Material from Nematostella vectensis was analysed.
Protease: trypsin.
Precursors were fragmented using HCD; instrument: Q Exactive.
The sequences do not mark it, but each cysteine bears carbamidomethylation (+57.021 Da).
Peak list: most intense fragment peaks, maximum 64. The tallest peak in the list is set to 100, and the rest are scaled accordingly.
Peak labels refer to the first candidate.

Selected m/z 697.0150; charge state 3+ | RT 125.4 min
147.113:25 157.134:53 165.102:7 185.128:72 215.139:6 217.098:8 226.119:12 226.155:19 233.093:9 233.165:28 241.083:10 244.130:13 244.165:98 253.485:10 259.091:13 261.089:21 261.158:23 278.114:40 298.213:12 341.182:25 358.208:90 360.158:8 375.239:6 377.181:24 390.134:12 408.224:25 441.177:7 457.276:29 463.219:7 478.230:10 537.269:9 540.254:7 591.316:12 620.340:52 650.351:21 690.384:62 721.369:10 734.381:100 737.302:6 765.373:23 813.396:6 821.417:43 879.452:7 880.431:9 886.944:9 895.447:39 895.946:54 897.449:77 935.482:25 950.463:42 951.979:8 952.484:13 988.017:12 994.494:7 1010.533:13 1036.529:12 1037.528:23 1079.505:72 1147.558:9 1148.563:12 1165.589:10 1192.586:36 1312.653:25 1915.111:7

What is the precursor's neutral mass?
Neutral mass = 3 × (m/z − 1.00728) = 2088.023 Da.

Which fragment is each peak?
147.113 [y1], 226.155 [y2-18], 233.093 [int(ME-28)], 241.083 [int(EE-18)], 244.165 [y2], 259.091 [int(EE)], 261.089 [int(ME)], 278.114 [int(YN)], 341.182 [y3-17], 358.208 [y3], 360.158 [int(EVM)], 375.239 [b3], 377.181 [int(NYV)], 390.134 [int(MEE)], 441.177 [int(YNY)], 457.276 [y4], 463.219 [int(VFSE)], 540.254 [b9^2], 591.316 [b5], 620.340 [y5], 690.384 [b6], 734.381 [y6], 821.417 [b7], 897.449 [y7], 950.463 [b8], 1010.533 [y8], 1079.505 [b9], 1192.586 [b10]

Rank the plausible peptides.
1) KVFSEVMEELYNYVNPK (confidence 0.99)
Further peaks fit a co-eluting peptide: LAIFSDKFQTGLDLEFNK (3+), giving 185.128 [b2], 298.213 [b3], 408.224 [y3], 537.269 [y4], 650.351 [y5], 765.373 [y6], 935.482 [y8], 1036.529 [y9]